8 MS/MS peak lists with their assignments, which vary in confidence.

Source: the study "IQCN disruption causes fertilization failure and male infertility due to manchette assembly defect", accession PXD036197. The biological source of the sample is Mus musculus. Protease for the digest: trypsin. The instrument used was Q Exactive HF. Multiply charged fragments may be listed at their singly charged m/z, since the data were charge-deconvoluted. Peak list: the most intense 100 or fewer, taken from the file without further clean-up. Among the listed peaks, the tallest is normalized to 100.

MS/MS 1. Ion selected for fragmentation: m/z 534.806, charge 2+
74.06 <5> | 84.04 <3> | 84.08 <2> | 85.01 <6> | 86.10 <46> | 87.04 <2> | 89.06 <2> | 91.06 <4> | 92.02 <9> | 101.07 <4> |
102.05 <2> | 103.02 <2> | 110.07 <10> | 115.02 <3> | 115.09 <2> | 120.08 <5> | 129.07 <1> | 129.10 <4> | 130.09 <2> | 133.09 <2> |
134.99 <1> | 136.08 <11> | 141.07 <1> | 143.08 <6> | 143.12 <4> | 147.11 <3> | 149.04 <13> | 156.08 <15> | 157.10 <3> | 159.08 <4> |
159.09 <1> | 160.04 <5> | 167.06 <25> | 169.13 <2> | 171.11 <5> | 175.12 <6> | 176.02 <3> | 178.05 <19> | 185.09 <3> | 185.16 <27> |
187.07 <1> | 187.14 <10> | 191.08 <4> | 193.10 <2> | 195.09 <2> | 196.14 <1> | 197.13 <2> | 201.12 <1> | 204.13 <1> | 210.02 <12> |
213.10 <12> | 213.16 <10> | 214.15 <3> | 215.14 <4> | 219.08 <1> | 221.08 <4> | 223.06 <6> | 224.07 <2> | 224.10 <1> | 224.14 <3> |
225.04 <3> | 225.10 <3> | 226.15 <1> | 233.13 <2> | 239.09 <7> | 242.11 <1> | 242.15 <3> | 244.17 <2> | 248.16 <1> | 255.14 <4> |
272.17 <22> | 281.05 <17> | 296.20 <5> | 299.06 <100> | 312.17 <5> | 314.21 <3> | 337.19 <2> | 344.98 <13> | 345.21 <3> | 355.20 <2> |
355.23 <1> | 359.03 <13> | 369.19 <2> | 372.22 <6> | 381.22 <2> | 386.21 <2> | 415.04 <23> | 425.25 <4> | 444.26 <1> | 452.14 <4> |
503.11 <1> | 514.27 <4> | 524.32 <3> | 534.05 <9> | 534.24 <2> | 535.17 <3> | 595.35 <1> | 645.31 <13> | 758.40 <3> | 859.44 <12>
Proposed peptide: LGTTTAVIVGH (confidence 90%)
What each peak is:
74.06 immonium T
86.10 immonium L/I
110.07 immonium H
143.12 a2
156.08 y1
171.11 b2
195.09 y2-H2O
213.10 y2
244.17 a3
312.17 y3
355.20 b4-H2O
425.25 y4
524.32 y5
595.35 y6

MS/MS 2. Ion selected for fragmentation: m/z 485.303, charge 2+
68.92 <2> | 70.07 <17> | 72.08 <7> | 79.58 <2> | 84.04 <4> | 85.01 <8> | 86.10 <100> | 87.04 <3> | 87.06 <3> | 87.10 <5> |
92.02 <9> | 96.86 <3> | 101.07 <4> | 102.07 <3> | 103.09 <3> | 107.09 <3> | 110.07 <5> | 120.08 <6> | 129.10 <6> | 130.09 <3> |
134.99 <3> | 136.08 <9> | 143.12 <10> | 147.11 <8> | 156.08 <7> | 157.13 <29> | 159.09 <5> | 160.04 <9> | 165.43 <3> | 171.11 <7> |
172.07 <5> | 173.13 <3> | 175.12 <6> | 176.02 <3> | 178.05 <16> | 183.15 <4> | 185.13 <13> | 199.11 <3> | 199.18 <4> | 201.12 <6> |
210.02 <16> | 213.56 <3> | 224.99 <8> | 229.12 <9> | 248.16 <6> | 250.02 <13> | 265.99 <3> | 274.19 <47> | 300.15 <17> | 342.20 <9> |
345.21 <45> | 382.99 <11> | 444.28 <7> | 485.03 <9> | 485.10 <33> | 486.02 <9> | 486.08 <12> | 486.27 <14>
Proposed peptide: LADLLVPTK (confidence 99%)
What each peak is:
70.07 immonium P
72.08 immonium V
86.10 immonium L/I
87.10 immonium L/I isotope
129.10 y1-H2O
130.09 y1-NH3
147.11 y1
157.13 a2
171.11 int. PT-CO
185.13 b2
199.11 int. PT
201.12 int. DL-CO
229.12 int. DL
248.16 y2
300.15 b3
342.20 int. DLL
345.21 y3
444.28 y4

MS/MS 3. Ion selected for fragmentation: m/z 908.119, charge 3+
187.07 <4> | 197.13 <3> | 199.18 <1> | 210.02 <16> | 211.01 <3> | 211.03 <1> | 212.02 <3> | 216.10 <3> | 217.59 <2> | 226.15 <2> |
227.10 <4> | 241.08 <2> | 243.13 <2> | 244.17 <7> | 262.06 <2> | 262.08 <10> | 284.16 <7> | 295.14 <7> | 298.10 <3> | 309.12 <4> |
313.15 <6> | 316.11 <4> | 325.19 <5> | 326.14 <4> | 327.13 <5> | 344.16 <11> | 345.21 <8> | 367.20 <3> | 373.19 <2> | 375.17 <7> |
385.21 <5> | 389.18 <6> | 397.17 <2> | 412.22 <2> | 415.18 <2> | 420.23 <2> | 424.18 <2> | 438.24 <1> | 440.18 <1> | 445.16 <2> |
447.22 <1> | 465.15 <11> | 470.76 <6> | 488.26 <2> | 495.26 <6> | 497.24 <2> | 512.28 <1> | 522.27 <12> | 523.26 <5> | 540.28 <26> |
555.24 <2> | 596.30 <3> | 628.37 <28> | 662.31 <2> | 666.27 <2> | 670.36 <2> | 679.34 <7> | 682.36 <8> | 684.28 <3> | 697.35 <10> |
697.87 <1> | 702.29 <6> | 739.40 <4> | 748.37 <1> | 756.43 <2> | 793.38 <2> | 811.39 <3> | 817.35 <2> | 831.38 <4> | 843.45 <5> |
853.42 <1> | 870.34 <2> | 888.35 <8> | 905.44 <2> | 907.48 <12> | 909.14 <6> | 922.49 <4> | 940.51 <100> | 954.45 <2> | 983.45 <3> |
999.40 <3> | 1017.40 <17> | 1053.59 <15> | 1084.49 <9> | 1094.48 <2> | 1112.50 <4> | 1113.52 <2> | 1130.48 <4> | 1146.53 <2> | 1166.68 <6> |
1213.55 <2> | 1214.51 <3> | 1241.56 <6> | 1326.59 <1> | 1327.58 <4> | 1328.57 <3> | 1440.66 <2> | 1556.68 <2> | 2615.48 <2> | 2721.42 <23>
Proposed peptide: QSQPVPESTSAEGEELLPSQPSVTPK (confidence 99%)
What each peak is:
187.07 int. EG
197.13 int. PV
216.10 b2
226.15 y2-H2O
227.10 int. PE
243.13 int. EL
244.17 y2
284.16 int. PSV
295.14 int. SQP-H2O
298.10 int. EGE-H2O
313.15 int. SQP
316.11 int. EGE
325.19 int. QPV
326.14 b3-H2O
327.13 b3-NH3
344.16 b3
345.21 y3
385.21 int. PSVT
412.22 int. SQPV
415.18 int. PEST
424.18 b4-NH3
445.16 int. EGEE
470.76 y9++
512.28 a5
522.27 b5-H2O
523.26 b5-NH3
540.28 b5
596.30 int. PSQPSV
628.37 y6
739.40 y7-NH3
748.37 b7-H2O
756.43 y7
843.45 y8
922.49 y9-H2O
940.51 y9
954.45 b9
1053.59 y10
1166.68 y11
1241.56 b12
1556.68 b15

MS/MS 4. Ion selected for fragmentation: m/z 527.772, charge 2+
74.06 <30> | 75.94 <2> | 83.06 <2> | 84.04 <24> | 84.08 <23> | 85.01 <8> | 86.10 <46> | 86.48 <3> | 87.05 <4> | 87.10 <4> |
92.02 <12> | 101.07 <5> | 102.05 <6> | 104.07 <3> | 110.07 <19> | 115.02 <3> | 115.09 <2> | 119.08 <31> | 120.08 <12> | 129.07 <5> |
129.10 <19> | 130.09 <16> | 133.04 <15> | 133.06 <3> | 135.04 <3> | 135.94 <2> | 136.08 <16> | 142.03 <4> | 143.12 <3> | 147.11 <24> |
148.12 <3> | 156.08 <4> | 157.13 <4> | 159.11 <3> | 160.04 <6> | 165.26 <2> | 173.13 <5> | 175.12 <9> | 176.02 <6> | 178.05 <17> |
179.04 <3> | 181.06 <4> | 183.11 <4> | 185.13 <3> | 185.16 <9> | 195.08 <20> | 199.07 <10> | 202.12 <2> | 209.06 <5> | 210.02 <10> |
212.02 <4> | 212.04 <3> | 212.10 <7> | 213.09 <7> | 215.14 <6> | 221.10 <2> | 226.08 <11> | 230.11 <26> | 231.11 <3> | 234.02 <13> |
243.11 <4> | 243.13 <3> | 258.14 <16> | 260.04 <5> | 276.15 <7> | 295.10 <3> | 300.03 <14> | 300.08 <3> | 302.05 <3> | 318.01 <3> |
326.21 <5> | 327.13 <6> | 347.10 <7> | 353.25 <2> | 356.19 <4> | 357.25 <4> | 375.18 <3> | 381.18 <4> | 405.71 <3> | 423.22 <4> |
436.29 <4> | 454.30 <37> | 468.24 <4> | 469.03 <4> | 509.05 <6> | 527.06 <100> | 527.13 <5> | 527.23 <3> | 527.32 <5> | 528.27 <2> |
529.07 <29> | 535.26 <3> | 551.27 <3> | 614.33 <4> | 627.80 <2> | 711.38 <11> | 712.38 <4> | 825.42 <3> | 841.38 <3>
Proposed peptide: TQNPC[Carbamidomethyl]PPLK (confidence 99%)
What each peak is:
74.06 a1
84.04 immonium Q-NH3
84.08 immonium K-NH3
86.10 immonium L/I
87.05 immonium N
87.10 immonium L/I isotope
101.07 immonium Q
129.10 y1-H2O
130.09 y1-NH3
133.04 immonium C(cam)
147.11 y1
148.12 y1 isotope
202.12 a2
212.10 b2-H2O
213.09 b2-NH3
230.11 b2
231.11 b2 isotope
327.13 b3-NH3
356.19 y6++
357.25 y3
436.29 y4-H2O
454.30 y4
614.33 y5
711.38 y6
825.42 y7

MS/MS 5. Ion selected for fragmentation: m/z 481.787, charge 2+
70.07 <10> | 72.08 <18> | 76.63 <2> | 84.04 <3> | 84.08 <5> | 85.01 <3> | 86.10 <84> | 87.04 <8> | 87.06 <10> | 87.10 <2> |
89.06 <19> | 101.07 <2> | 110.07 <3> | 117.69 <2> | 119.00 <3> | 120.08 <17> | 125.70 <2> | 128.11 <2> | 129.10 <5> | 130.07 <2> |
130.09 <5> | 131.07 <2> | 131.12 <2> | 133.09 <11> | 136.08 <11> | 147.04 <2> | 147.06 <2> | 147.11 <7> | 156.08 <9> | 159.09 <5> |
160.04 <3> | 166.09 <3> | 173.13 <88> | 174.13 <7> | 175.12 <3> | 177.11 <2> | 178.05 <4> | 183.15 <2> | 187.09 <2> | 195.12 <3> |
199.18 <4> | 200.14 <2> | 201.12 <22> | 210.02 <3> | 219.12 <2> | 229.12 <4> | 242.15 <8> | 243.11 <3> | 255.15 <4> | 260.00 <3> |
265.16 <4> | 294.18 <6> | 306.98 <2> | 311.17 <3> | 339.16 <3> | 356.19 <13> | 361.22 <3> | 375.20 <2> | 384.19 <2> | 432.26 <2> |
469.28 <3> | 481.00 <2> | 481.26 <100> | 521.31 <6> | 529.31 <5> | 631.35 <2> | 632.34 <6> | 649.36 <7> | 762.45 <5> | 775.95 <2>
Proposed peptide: SLIQNLFK (confidence 99%)
What each peak is:
84.04 immonium Q-NH3
84.08 immonium K-NH3
86.10 immonium L/I
87.06 immonium N
87.10 immonium L/I isotope
101.07 immonium Q
120.08 immonium F
129.10 y1-H2O
130.09 y1-NH3
147.11 y1
173.13 a2
174.13 a2 isotope
201.12 b2
242.15 int. IQ
243.11 int. QN
294.18 y2
356.19 int. IQN
375.20 int. NLF
521.31 y4
632.34 y5-NH3
649.36 y5
762.45 y6

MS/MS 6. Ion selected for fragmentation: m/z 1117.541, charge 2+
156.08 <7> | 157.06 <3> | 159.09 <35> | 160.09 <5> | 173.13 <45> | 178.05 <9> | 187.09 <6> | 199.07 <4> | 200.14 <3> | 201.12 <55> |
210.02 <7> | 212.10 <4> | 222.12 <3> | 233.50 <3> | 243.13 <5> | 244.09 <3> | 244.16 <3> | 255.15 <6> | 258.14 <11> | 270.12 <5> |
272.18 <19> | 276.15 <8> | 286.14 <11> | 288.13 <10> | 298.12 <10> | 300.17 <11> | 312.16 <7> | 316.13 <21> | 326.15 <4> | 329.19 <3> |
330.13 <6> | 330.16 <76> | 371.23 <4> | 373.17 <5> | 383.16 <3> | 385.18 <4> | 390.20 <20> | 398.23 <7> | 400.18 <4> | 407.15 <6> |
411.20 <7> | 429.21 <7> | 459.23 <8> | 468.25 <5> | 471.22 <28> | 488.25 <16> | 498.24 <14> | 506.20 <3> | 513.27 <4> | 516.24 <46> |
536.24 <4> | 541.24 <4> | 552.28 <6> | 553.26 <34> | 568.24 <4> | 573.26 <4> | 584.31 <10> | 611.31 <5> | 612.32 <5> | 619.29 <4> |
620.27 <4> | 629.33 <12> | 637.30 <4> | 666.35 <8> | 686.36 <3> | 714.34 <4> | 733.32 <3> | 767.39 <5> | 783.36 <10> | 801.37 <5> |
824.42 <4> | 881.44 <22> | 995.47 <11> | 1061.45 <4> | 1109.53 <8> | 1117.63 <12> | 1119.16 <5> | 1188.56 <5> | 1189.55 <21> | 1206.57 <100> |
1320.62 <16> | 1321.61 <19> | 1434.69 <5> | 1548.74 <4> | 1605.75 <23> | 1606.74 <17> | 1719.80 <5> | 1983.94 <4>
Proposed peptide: SLEWIGDINPNNGGTIYNQ[Deamidated]K (confidence 99%)
What each peak is:
159.09 immonium W
160.09 immonium W isotope
173.13 a2
201.12 b2
212.10 int. NP
243.13 int. LE
258.14 y2-H2O
272.18 int. WI-CO
276.15 y2
286.14 int. IGD
288.13 int. EW-CO
298.12 int. EW-H2O
300.17 int. WI
312.16 b3-H2O
316.13 int. EW
326.15 int. NPN
330.16 b3
373.17 y3-NH3
390.20 y3
400.18 int. GDIN
407.15 int. YNQ[Deamidated]
411.20 int. LEW-H2O
429.21 int. LEW
488.25 a4
498.24 b4-H2O
516.24 b4
536.24 y4-NH3
541.24 int. PNNGGT
553.26 y4
611.31 b5-H2O
629.33 b5
666.35 y5
686.36 b6
767.39 y6
801.37 b7
824.42 y7
881.44 y8
995.47 y9
1109.53 y10
1188.56 y11-H2O
1189.55 y11-NH3
1206.57 y11
1320.62 y12
1548.74 y14
1605.75 y15

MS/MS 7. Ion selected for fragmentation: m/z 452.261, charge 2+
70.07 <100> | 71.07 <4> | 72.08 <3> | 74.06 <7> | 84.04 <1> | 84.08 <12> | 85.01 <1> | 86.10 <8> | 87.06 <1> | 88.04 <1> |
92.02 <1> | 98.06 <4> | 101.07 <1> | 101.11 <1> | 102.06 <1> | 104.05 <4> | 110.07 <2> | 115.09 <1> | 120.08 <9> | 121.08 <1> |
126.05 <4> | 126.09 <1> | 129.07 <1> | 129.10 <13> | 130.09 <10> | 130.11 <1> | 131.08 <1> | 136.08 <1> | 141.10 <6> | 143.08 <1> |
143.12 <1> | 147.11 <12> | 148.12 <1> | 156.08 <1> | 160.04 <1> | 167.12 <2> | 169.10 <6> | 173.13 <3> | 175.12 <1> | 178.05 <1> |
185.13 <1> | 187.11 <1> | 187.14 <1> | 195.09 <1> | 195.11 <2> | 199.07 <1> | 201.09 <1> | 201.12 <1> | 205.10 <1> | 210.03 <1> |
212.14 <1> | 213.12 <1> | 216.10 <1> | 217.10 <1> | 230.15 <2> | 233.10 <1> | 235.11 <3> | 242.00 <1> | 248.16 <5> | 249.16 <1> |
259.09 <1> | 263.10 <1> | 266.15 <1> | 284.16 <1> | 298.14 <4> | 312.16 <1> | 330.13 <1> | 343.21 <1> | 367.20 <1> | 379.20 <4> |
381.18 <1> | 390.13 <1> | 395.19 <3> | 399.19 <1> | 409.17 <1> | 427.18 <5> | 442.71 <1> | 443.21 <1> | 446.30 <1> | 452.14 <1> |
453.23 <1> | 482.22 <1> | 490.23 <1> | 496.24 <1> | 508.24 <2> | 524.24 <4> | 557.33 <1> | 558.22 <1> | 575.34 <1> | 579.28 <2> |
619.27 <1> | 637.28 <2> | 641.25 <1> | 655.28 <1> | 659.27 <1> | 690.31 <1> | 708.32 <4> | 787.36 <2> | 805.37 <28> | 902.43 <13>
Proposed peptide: not identified

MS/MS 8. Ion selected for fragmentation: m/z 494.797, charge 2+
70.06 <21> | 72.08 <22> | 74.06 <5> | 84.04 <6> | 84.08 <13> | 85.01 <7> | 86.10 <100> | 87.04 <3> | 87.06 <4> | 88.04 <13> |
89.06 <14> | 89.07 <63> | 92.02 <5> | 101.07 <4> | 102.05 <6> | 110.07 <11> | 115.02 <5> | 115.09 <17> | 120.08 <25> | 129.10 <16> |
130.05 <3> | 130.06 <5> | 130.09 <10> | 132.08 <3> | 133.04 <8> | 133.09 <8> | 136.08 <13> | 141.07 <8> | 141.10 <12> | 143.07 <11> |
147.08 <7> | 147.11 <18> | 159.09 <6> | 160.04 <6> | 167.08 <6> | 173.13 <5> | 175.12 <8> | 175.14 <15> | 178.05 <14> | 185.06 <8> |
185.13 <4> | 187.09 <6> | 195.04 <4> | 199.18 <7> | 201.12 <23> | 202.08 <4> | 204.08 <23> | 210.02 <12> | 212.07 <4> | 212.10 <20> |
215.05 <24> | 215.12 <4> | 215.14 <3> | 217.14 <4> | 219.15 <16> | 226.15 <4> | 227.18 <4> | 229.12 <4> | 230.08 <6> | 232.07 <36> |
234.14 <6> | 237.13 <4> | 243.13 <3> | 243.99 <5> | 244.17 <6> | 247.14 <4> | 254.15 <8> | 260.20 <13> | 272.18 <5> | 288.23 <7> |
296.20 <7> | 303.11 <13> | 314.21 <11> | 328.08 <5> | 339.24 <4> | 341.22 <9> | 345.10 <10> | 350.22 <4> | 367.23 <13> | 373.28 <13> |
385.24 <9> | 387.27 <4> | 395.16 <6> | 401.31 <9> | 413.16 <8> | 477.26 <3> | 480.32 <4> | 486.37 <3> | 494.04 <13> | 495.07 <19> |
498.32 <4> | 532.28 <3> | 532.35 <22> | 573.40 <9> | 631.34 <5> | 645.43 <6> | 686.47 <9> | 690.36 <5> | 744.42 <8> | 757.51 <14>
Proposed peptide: AC[Carbamidomethyl]AISILLK (confidence 99%)
What each peak is:
84.08 immonium K-NH3
86.10 immonium L/I
129.10 y1-H2O
130.09 y1-NH3
133.04 immonium C(cam)
147.11 y1
204.08 a2
232.07 b2
260.20 y2
296.20 int. ISI-H2O
303.11 b3
314.21 int. ISI
373.28 y3
385.24 int. AISI
486.37 y4
573.40 y5
686.47 y6
757.51 y7